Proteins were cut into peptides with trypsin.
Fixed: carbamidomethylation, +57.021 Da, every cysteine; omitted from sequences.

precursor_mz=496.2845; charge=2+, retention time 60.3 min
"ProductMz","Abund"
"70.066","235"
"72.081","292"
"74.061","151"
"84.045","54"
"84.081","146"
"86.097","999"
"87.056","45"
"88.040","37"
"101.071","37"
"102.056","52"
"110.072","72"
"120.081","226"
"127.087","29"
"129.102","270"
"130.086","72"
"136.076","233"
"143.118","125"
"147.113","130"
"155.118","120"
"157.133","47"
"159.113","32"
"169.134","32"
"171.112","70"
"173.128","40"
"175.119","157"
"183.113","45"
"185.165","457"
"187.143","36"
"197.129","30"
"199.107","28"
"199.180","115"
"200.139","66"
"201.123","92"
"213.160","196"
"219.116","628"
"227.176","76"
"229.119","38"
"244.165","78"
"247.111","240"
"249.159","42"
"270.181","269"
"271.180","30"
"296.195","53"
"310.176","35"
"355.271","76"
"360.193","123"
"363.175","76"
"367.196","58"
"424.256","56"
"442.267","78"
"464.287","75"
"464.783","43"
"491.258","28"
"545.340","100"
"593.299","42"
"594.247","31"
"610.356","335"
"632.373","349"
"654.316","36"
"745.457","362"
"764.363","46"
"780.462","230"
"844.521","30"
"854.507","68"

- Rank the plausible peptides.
  M[Oxidation]VISGSLLR
Reliability: firm

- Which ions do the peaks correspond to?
  m/z 72.08: immonium V
m/z 86.10: immonium L/I
m/z 175.12: y1+
m/z 183.11: b2-CH4SO+
m/z 219.12: a2+
m/z 247.11: b2+
m/z 271.18: y2-NH3+
m/z 296.20: b3-CH4SO+
m/z 360.19: b3+
m/z 464.29: p-CH4SO++
m/z 545.34: y5+
m/z 632.37: y6+
m/z 745.46: y7+
m/z 844.52: y8+

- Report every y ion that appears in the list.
  y1, y5, y6, y7 and y8.